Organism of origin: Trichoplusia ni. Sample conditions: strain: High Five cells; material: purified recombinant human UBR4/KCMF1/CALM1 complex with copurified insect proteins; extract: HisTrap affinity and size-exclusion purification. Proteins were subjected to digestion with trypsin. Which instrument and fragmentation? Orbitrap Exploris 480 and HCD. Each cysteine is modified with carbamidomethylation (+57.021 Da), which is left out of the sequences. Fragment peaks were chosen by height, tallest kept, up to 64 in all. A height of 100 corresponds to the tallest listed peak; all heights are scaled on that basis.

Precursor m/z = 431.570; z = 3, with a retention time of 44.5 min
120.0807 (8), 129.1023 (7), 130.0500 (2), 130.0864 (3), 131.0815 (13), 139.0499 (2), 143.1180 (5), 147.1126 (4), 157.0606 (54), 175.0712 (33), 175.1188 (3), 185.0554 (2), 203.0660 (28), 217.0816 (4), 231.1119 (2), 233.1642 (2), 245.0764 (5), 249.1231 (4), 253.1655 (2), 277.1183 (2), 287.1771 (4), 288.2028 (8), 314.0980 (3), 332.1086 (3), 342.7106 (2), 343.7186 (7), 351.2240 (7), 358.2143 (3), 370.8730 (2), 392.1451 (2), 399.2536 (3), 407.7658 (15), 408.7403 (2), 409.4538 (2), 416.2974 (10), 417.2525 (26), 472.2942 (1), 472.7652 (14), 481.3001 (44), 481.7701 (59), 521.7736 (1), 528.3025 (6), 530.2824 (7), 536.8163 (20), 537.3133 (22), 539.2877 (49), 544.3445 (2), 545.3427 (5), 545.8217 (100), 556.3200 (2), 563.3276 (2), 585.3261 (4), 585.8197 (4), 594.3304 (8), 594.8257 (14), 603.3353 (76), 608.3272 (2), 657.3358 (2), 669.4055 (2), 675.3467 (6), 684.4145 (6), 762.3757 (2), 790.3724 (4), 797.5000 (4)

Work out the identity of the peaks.
545.8217 -> y8++, 603.3353 -> y9++, 481.3001 -> y7++, 175.0712 -> a2, 203.0660 -> b2, 537.3133 -> y8-NH3++, 536.8163 -> y8-H2O++, 407.7658 -> y6++, 594.8257 -> y9-NH3++, 416.2974 -> y3, 594.3304 -> y9-H2O++, 120.0807 -> F immonium, 129.1023 -> y1-H2O, 351.2240 -> y5++, 684.4145 -> y5-NH3, 245.0764 -> DE internal, 545.3427 -> y4, 797.5000 -> y6-NH3, 147.1126 -> y1, 217.0816 -> DE-CO internal, 249.1231 -> EF-CO internal, 130.0864 -> y1-NH3, 332.1086 -> b3, 314.0980 -> b3-H2O, 399.2536 -> y6-NH3++, 185.0554 -> b2-H2O, 277.1183 -> EF internal, 392.1451 -> DEF internal, 342.7106 -> y5-NH3++, 472.2942 -> y7-H2O++

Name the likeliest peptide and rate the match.
SDEFIREIRK
Conf.: 0.99

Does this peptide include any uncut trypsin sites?
2 (after R6 and R9).